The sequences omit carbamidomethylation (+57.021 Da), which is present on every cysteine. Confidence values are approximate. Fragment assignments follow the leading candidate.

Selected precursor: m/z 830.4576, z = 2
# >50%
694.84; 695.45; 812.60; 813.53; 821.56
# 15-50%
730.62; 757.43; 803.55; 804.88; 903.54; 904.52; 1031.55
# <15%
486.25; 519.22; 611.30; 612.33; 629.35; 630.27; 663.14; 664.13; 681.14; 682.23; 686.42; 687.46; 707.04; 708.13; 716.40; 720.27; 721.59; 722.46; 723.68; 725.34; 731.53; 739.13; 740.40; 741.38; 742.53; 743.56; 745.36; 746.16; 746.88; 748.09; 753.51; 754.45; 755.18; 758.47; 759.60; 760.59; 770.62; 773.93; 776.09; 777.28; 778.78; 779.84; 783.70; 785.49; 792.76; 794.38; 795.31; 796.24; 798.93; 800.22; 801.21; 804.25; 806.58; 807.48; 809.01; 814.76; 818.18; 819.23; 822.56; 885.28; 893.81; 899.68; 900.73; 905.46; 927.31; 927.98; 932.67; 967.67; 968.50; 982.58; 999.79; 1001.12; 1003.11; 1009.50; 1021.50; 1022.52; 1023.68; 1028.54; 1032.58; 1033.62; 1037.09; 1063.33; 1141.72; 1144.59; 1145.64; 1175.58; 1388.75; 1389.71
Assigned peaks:
* 519.22 = y5
* 903.54 = y9
* 1031.55 = y10
* 1144.59 = y11
* 1388.75 = y13
* 694.84 = y13²⁺
* 730.62 = y14²⁺
* 629.35 = b6
* 757.43 = b7
* 1028.54 = b10
* 1141.72 = b11
* 611.30 = b6-H2O
* 740.40 = b7-NH3
* 821.56 = parent-H2O²⁺
* 630.27 = b6 13C
* 741.38 = b7-NH3 13C
* 758.47 = b7 13C
* 904.52 = y9 13C
* 1032.58 = y10 13C
* 1145.64 = y11 13C
* 1389.71 = y13 13C
Interpretation: SLAPFLQPSSLGSLSR, 99%
PTMs: none
Elemental formula: C74H122N20O23
Calculated mass: 1658.8992 Da
Protein match: Uncharacterized protein (CHLRE_03g145787v5, A8J2Z3)
Location: 60-75
Protein's organism: Chlamydomonas reinhardtii
Order not fixed by the main ion series: S1-L2, P4-F5, P8-S10, G12-R16

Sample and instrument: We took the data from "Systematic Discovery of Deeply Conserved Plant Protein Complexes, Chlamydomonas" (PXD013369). The sample derives from Chlamydomonas reinhardtii. Experimental condition: run type: fraction series; strain: UTEX 2337 (cell wall-less); material: whole cells; extract: nuclear extract (CelLytic PN kit); method: size exclusion fractionation (BioSep-SEC-s4000), Orbitrap Fusion; fraction: 14. The proteins were cleaved with trypsin. Fragment tolerance: 0.5 m/z.